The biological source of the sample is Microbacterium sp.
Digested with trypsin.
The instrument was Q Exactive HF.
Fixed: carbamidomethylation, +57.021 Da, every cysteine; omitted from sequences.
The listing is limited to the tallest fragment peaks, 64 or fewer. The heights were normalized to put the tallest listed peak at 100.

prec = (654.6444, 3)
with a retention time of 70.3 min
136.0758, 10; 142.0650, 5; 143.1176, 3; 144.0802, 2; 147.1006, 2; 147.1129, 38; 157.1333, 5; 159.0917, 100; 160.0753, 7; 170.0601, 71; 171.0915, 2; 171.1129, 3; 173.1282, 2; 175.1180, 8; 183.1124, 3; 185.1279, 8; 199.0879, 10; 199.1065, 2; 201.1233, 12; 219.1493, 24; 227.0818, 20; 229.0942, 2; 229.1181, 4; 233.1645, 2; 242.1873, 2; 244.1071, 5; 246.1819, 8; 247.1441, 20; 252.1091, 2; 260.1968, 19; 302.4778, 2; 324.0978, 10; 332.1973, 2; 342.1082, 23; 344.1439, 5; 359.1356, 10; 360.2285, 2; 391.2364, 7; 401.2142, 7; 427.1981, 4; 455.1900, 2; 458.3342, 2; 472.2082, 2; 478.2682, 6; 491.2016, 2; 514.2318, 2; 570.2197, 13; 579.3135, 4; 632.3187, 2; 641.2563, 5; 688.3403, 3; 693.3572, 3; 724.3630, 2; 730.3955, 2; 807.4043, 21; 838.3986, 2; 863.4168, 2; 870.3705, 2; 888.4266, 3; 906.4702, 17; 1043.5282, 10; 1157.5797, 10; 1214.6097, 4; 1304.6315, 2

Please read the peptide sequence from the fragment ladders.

Precursor (3+) at m/z 654.6444: neutral mass 1960.911 Da.

y fragments, read from the C-terminus, starting with one water and one proton (19.018):
y1 147.1129: +128.0951 = K
y2 260.1968: +113.0839 = L/I
y3 391.2364: +131.0396 = M
y4 478.2682: +87.0318 = S
y5 579.3135: +101.0453 = T
y6 693.3572: +114.0437 = N
y7 807.4043: +114.0471 = N
y8 906.4702: +99.0659 = V
y9 1043.5282: +137.0580 = H
y10 1157.5797: +114.0515 = N
y11 1304.6315: +147.0518 = F
Mass difference, last y ion to MH+: 657.29 = a stretch of undetermined residues

b ladder from the N-terminus, baseline proton = 1.007:
b2 244.1071: +243.0998 = tentatively D + Q, or E + N, or G + W, order unknown
b3 359.1356: +115.0285 = D

From b 359.1356, y 1304.6315 and the neutral mass: 299.16 = tentatively L/I + W, order unknown

Together the steps give [243.0998 Da]D[299.16 Da]FNHVNNTSMLK, with each open stretch written as its mass. L is written for L/I.

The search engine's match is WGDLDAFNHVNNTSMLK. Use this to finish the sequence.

The gap of 243.0998 is WG, calculated 243.101.
The gap of 299.16 is LDA, calculated 299.148.
Peptide mass: 1960.910 Da (calculated).

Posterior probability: 0.99
Ions assigned:
147.1129: y1
159.0917: immonium W
201.1233: DL-CO internal
229.0942: NN internal
229.1181: DL internal
242.1873: y2-H2O
244.1071: b2
252.1091: NH internal
260.1968: y2
344.1439: DLD internal
359.1356: b3
391.2364: y3
478.2682: y4
579.3135: y5
688.3403: y12^2
693.3572: y6
807.4043: y7
888.4266: y16^2
906.4702: y8
1043.5282: y9
1157.5797: y10
1304.6315: y11